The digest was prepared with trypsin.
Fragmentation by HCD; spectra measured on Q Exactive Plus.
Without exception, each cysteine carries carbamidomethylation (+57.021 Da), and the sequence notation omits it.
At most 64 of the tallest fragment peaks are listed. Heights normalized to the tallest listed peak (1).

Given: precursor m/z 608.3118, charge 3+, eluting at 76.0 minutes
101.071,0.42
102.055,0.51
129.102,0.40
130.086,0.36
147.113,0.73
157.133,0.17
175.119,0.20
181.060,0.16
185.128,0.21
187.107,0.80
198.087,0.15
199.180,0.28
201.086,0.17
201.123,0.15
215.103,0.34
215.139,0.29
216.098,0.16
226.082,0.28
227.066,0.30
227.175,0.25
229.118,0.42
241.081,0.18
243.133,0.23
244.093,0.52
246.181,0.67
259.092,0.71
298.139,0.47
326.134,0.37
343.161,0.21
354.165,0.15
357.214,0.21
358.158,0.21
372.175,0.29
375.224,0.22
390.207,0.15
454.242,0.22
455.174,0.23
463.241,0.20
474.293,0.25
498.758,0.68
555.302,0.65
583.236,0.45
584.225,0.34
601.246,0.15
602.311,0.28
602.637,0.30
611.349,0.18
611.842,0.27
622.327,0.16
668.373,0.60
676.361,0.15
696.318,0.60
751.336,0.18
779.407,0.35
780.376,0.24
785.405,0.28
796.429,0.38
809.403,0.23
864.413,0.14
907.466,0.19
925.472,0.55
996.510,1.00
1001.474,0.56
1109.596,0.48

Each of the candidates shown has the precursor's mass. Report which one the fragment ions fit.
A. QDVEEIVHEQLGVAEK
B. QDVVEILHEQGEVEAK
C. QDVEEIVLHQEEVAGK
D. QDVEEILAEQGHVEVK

D, i.e. QDVEEILAEQGHVEVK.

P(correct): 99%
Explained peaks: 147.113 is y1, 246.181 is y2, 375.224 is y3, 474.293 is y4, 611.349 is y5, 668.373 is y6, 796.429 is y7, 925.472 is y8, 463.241 is y8²⁺, 996.510 is y9, 498.758 is y9²⁺, 1109.596 is y10, 555.302 is y10²⁺, 611.842 is y11²⁺, 676.361 is y12²⁺, 244.093 is b2, 343.161 is b3, 601.246 is b5, 129.102 is y1-H2O, 130.086 is y1-NH3, 357.214 is y3-H2O, 779.407 is y7-NH3, 390.207 is y7-NH3²⁺, 907.466 is y8-H2O, 226.082 is b2-H2O, 227.066 is b2-NH3, 326.134 is b3-NH3, 455.174 is b4-NH3, 583.236 is b5-H2O, 584.225 is b5-NH3, 696.318 is b6-H2O, 809.403 is b7-H2O, 780.376 is b14-H2O²⁺, 101.071 is a1, 216.098 is a2, 602.311 is prec-H2O³⁺, 602.637 is prec-NH3³⁺, 157.133 is internal LA-CO, 185.128 is internal LA, 187.107 is internal DV-CO, 199.180 is internal IL-CO, 201.086 is internal AE, 201.123 is internal VE-CO, 215.103 is internal DV, 215.139 is internal EI-CO, 227.175 is internal IL, 229.118 is internal VE, 241.081 is internal EE-H2O, 243.133 is internal EI, 259.092 is internal EE, 354.165 is internal EEI-H2O, 358.158 is internal VEE, 372.175 is internal EEI, 102.055 is imm. E